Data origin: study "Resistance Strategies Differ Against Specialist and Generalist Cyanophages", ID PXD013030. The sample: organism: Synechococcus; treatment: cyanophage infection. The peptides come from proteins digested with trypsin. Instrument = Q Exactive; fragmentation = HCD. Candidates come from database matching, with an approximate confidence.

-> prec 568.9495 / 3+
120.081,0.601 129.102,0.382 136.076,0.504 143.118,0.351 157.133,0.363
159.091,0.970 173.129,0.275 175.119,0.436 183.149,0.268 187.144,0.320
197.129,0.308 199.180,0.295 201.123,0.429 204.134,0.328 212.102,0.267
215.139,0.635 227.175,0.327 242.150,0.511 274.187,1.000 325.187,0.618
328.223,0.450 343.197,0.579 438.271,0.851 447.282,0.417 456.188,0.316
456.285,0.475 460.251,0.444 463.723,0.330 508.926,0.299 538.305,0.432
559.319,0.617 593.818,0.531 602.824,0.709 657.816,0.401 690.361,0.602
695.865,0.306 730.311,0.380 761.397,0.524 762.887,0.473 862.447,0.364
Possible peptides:
#1 DHTFTQLTAMVADVR - high, 99%
Mods: none
Formula: C73H117N21O24S
Intensity explained: 41%
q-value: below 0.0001
Neutral mass: 1703.827 Da
Stretches of unproven order: D1-F4, T5-Q6, A12-D13
Fragment matches: 175.119 y1; 274.187 y2; 460.251 y4; 559.319 y5; 690.361 y6; 761.397 y7; 862.447 y8; 602.824 y11(2+); 730.311 b6; 593.818 y11-H2O(2+); 463.723 b8-H2O(2+); 325.187 int TQL-H2O; 343.197 int TQL; 120.081 immonium F